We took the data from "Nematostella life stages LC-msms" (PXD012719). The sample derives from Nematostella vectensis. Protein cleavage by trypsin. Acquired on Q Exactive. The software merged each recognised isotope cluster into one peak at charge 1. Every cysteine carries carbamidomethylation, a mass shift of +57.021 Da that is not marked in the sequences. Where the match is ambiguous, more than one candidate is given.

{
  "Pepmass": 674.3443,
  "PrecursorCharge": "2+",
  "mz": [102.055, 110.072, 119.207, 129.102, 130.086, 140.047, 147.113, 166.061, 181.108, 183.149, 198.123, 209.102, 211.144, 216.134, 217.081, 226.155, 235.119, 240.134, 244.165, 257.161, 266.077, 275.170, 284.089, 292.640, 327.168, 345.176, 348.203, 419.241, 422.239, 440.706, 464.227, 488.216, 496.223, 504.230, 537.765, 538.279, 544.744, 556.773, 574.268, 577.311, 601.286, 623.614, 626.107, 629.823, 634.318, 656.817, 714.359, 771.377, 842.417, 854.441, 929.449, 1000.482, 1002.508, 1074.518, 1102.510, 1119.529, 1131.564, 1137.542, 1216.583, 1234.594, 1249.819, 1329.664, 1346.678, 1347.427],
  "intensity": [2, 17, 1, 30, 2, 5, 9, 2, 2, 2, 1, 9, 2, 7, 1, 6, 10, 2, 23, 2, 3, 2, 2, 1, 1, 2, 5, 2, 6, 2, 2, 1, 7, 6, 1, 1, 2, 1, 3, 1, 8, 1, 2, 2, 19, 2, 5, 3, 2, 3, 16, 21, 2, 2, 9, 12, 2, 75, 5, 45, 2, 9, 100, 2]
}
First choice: IPHASAHPDFQK, firm
Mods: none
Molecular formula: C61H90N18O17
Monoisotopic mass: 1346.6731 Da
Precursor error: +0.7 ppm
Matched intensity: 58%
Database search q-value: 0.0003
Neutral mass: 1346.674 Da
Order not fixed by the main ion series: P8-D9
Marked peaks: {"y10": 1137.542, "y11": 1234.594, "y1-18": 129.102, "y9": 1000.482, "y5": 634.318, "imm(H)": 110.072, "y8": 929.449, "y10-18": 1119.529, "internal-PH": 235.119, "internal-HA": 209.102, "y1": 147.113, "b11(2+)": 601.286, "y3": 422.239, "y11-18": 1216.583, "b3": 348.203, "y6": 771.377, "internal-HA-28": 181.108, "a2": 183.149, "y7": 842.417, "internal-PHASA": 464.227, "y1-17": 130.086, "b4": 419.241, "b2": 211.144, "y2-18": 257.161, "y2": 275.170, "internal-PDFQ": 488.216, "b6": 577.311}